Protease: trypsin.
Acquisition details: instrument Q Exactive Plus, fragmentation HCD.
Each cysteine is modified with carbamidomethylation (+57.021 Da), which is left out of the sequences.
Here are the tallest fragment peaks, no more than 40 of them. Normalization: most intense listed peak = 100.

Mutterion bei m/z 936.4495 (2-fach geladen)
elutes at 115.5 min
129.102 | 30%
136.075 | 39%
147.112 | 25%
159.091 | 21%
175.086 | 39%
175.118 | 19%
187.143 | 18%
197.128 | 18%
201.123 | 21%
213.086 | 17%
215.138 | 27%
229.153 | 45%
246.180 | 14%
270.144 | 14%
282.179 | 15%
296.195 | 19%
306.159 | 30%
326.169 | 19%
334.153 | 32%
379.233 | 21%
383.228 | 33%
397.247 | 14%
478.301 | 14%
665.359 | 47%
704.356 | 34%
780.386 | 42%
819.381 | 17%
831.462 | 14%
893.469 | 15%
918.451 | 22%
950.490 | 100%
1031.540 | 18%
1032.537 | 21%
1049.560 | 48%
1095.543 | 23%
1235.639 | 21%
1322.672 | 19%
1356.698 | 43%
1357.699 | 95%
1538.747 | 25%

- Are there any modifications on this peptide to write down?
  Reportable modification: yes; deamidation on N10.

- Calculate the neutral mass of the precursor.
  Evaluating 2 × (m/z − 1.00728) gives 1870.884 Da.

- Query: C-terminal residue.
  Lysine, K.

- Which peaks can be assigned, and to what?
  y1 +K	147.112
y2 +V	246.180
y7	665.359
y8 +N[Deamidated]	780.386
y9 +L	893.469
y10 +G	950.490
y11 +V	1049.560
y12 +W	1235.639
y13 +S	1322.672
y15 +SE	1538.747
b2 +FW	334.153
y1-H2O	129.102
y2-NH3	229.153
y11-H2O	1031.540
y11-NH3	1032.537
a2	306.159
int(TV)	201.123
W immonium	159.091

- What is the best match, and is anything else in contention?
  FWSESWVGLN[Deamidated]GGFGTVK - 99%